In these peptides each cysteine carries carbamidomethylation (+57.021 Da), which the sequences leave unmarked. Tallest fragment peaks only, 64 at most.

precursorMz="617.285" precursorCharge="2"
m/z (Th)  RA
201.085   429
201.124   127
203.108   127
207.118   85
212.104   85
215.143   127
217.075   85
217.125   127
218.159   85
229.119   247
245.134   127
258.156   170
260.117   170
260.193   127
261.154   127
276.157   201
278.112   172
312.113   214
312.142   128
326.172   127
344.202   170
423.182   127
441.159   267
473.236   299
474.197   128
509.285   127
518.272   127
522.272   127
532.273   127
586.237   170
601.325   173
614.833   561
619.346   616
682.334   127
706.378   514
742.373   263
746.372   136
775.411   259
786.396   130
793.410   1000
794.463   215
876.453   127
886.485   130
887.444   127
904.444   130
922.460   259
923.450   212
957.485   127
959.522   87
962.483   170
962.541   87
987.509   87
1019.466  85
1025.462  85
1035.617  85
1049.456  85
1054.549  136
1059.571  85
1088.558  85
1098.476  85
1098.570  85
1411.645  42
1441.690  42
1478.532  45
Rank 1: [Gln->pyro-Glu]-QEAESSPFVEK (high, 99%)
Elemental formula: C54H80N12O21 | Explained intensity: 29% | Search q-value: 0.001 | Measured neutral mass: 1232.555 Da
Peak assignments:
276.157	y2
441.159	b4
619.346	y5
706.378	y6
775.411	y7-H2O
793.410	y7
904.444	y8-H2O
922.460	y8

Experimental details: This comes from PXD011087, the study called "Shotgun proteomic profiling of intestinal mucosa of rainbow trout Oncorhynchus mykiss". Organism: Oncorhynchus mykiss. Experimental condition: material: posterior intestinal mucosa; treatment: Yersinia ruckeri biotype 2 (A7959-11) bath exposure; time: 3 days post exposure; extract: FASP tryptic digest. Protein cleavage by trypsin. The instrument used was TripleTOF 5600.